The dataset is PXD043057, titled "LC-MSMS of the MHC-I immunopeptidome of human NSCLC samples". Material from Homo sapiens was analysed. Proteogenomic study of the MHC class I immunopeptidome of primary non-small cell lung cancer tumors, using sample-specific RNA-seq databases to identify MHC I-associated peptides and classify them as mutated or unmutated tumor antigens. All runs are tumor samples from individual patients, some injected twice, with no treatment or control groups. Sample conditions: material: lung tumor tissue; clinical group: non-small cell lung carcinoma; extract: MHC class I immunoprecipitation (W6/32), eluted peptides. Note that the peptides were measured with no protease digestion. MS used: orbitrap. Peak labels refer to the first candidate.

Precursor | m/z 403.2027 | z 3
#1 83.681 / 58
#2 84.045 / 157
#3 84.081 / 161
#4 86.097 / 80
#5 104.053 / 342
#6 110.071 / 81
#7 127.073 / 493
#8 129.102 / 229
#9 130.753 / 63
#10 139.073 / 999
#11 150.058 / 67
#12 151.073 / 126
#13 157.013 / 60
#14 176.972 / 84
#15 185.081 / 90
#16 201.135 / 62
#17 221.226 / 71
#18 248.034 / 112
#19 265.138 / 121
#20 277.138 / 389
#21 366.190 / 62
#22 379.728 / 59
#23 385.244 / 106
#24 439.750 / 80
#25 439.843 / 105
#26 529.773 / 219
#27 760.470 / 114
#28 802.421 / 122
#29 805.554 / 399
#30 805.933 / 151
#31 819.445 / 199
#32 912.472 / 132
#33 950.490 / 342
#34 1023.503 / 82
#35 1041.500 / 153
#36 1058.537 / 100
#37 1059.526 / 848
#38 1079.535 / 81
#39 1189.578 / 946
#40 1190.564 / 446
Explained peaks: y(1) +M 150.06 | y(6) 819.45 | y(7) +M 950.49 | y(8) +E 1079.54 | b(8) 1058.54 | b(8)²⁺ 529.77 | y(6)-NH3 802.42 | b(7)-NH3 912.47 | imm(E-H2O) 84.05 | imm(K-NH3) 84.08 | imm(M) 104.05
Interpretation: QEMQKRKEM (99%)
Formula: C48H86N16O16S2 | Calculated monoisotopic mass: 1206.5849 Da | Mass error: +1.1 ppm | Bonds covered: 4 of 8 | Protein: Splicing factor, proline- and glutamine-rich (SFPQ, P23246) | Species: Homo sapiens | Observed mass: 1206.586 Da | Stretches of unproven order: Q4-E8